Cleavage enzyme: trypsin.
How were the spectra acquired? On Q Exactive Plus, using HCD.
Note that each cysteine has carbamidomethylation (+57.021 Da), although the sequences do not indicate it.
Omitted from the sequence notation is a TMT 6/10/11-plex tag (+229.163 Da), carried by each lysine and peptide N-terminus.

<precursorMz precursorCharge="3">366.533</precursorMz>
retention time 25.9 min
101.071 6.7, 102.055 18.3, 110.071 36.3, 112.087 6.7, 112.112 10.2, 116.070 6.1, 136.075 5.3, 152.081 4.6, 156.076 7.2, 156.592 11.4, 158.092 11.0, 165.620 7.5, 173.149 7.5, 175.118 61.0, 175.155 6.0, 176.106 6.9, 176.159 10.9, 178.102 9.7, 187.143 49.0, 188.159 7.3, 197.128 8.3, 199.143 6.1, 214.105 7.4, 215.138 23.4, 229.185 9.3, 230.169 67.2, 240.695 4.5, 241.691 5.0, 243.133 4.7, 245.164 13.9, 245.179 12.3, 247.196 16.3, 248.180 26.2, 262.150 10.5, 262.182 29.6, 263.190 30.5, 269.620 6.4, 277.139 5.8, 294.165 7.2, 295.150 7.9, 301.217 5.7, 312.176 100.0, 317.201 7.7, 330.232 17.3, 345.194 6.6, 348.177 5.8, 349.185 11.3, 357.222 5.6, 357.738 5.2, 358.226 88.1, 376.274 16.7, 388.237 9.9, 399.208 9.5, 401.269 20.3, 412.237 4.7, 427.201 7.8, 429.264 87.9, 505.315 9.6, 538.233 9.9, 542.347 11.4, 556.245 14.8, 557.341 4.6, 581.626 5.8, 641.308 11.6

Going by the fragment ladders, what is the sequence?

The precursor appears at m/z 366.533 with charge 3+; its neutral mass is 1096.577 Da.

In the y series, reading runs from the C-terminus and begins at water plus a proton (19.018):
y1 175.118: +156.100 = R
y2 312.176: +137.058 = H
y3 427.201: +115.025 = D
y4 556.245: +129.044 = E
Going from the last y ion to the whole peptide (MH+): 541.34 = a gap that this step does not resolve

b-ion ladder, read starting at the N-terminus, from a single proton (1.007):
b1 358.226: +357.219 = Q with the terminal +229.16
b2 429.264: +71.038 = A
b3 542.347: +113.083 = L/I

The peptide QALEDHR is the match, with a theoretical mass of 1096.583 Da. The masses do not tell L from I, so that choice is not read from the ladders.

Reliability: 0.99
Fragment assignments:
175.118  y(1)
312.176  y(2)
156.592  y(2)(2+)
427.201  y(3)
214.105  y(3)(2+)
556.245  y(4)
358.226  b(1)
429.264  b(2)
542.347  b(3)
158.092  y(1)-17
294.165  y(2)-18
295.150  y(2)-17
538.233  y(4)-18
269.620  y(4)-18(2+)
412.237  b(2)-17
330.232  a(1)
401.269  a(2)
215.138  internal LE-28
243.133  internal LE
101.071  imm Q
102.055  imm E
110.071  imm H
112.087  imm R-17
230.169  whole tag